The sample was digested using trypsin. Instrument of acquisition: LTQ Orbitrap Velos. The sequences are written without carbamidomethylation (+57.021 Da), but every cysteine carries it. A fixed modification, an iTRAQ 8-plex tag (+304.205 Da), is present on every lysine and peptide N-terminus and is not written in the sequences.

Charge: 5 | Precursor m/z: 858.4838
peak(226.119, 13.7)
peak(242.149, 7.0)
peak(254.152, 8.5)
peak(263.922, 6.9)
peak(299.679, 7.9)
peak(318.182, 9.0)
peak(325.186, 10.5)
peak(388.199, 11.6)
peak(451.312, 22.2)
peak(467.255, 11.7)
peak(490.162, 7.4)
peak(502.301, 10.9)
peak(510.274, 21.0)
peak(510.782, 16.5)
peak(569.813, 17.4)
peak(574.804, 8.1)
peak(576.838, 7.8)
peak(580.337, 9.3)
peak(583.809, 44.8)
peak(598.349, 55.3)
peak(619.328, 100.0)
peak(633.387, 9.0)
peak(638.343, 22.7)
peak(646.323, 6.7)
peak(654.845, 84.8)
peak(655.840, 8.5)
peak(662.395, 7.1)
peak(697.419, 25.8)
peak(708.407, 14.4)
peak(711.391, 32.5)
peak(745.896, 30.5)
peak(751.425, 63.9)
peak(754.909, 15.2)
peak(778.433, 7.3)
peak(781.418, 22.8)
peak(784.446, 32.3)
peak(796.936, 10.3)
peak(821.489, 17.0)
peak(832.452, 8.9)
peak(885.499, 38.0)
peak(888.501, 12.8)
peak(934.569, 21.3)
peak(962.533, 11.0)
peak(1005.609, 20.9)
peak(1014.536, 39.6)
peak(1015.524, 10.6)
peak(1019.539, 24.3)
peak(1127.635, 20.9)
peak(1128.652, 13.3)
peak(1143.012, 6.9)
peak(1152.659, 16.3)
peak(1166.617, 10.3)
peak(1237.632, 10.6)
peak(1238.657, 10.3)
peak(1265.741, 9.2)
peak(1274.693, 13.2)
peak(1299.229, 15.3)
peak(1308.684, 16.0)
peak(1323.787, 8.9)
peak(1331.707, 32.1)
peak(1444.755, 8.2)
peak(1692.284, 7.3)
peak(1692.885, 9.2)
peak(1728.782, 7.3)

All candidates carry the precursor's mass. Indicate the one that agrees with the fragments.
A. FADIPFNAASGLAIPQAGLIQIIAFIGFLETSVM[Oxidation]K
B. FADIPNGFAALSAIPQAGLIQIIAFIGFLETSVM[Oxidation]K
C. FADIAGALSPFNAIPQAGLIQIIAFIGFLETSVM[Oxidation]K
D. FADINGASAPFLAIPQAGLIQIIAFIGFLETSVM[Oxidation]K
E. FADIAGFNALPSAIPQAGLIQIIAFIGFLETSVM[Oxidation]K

(B)
The b and y ion matches total 13 for A, 18 for B, 13 for C, 13 for D and 13 for E.

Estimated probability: 99%
Peak identities:
b4+ 751.43
y2+ 598.35
y6+ 1014.54
y5+ 885.50
y4+ 784.45
y9+ 1331.71
y3+ 697.42
b7+ 1019.54
b3+ 638.34
y1+ 451.31
y7+ 1127.64
b10+ 1308.68
y8+ 1274.69
y13++ 888.50
b6+ 962.53
b9+ 1237.63
internal IPN 325.19
b8+ 1166.62
y2-H2O+ 580.34
internal FIG 318.18
y2++ 299.68
internal AGL 242.15